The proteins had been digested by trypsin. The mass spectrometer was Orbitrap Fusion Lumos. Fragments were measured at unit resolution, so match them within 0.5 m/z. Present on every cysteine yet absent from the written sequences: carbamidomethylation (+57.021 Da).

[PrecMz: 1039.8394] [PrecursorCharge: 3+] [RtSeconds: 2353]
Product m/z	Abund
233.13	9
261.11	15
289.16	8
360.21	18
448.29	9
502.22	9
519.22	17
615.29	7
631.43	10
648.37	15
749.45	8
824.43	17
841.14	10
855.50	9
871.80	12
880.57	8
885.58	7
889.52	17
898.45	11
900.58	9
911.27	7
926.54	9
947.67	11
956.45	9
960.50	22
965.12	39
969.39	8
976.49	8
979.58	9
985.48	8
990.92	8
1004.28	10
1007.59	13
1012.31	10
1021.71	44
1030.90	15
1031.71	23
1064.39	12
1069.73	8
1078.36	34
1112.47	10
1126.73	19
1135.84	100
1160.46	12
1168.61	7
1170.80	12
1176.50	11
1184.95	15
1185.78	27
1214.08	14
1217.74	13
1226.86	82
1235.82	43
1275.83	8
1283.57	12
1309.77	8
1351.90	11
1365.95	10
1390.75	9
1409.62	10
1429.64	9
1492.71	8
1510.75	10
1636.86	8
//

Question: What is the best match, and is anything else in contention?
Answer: DNFAALKEAAEETTNHGELLDVTPYVVGN
Certainty: very strong

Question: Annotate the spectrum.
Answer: y3 at 289.16 | b3-NH3 at 360.21 | b4 at 448.29 | b5-NH3 at 502.22 | b5 at 519.22 | b6-NH3 at 615.29 | y6-NH3 at 631.43 | y6 at 648.37 | y7 at 749.45 | b23^3 at 824.43 | y16-H2O^2 at 855.50 | b16^2 at 871.80 | b8 at 889.52 | b17^2 at 900.58 | b9 at 960.50 | b18^2 at 965.12 | y18^2 at 979.58 | b19^2 at 1021.71 | b20^2 at 1078.36 | b21-H2O^2 at 1126.73 | b21^2 at 1135.84 | b11 at 1160.46 | y22-H2O^2 at 1170.80 | b22^2 at 1184.95 | b23-H2O^2 at 1226.86 | b23^2 at 1235.82 | b25^2 at 1365.95 | b13 at 1390.75

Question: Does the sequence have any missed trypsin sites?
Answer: No cut occurred after K7, so the count is 1.

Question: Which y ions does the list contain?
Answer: y3, y6, y7 and y18.

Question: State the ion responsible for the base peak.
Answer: The identity of the m/z 1135.84 peak is b21^2: the first 21 residues (DNFAALKEAAEETTNHGELLD), charge 2+.

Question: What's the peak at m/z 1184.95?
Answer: At m/z 1184.95: b22^2, corresponding to the first 22 residues (DNFAALKEAAEETTNHGELLDV), charge 2+.